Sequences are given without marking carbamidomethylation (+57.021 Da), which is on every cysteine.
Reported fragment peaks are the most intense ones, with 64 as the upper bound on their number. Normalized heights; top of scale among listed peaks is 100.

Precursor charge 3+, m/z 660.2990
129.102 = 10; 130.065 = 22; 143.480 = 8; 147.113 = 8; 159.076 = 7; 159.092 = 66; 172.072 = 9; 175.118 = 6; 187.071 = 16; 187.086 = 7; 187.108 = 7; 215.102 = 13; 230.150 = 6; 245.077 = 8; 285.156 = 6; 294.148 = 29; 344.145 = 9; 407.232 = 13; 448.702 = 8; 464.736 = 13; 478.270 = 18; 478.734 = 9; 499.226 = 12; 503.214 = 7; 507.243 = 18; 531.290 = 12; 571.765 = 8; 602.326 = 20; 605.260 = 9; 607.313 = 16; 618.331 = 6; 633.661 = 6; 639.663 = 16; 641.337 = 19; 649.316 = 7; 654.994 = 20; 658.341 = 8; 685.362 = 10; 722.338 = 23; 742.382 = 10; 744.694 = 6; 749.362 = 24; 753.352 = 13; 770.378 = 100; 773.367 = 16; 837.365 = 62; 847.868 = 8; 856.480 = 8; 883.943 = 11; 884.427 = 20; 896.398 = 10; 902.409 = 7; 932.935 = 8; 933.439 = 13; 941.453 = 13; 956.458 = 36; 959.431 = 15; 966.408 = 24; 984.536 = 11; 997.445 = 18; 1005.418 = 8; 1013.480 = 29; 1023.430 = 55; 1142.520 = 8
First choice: NGIRAEEWGEDDEAIM[+15.9949]K
ID confidence: confident
Alternative assignments: none in contention
Modified residues: oxidation on M16
Monoisotopic mass: 1977.8738 Da
Share of listed intensity explained: 67%
Source protein: Condensin complex subunit dpy-26 (dpy-26, G5EGE9)
Protein's organism: Caenorhabditis elegans
Ion assignments:
y1: 147.113
y2: 294.148
y3: 407.232
y4: 478.270
y5: 607.313
y6: 722.338
y7: 837.365
y8: 966.408
y9: 1023.430
y10^2+: 605.260
y14^2+: 847.868
b2: 172.072
b3: 285.156
b6: 641.337
b7: 770.378
b8: 956.458
b8^2+: 478.734
b9: 1013.480
b9^2+: 507.243
b10: 1142.520
b10^2+: 571.765
y1-H2O: 129.102
y2-CH4SO: 230.150
y6-CH4SO: 658.341
y7-CH4SO: 773.367
y8-CH4SO: 902.409
y9-CH4SO: 959.431
y9-H2O: 1005.418
y9-H2O^2+: 503.214
b7-NH3: 753.352
a7: 742.382
internal GE-CO: 159.076
internal GE: 187.071
internal ED: 245.077
Imm-W: 159.092
Likely also present: VDELKGTLQTM[+15.9949]M[+15.9949]AENIR (3+), giving y1 175.118, b2 215.102, b3 344.145, y4 531.290, y5 602.326, y6 749.362, b8 856.480, y7 896.398, b9 984.536, y8 997.445

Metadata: organism=Caenorhabditis elegans. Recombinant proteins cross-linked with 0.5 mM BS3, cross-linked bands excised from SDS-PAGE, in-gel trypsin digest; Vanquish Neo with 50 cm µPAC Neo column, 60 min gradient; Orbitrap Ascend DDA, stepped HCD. The proteins had been digested by trypsin. The mass spectrometer was Orbitrap Ascend.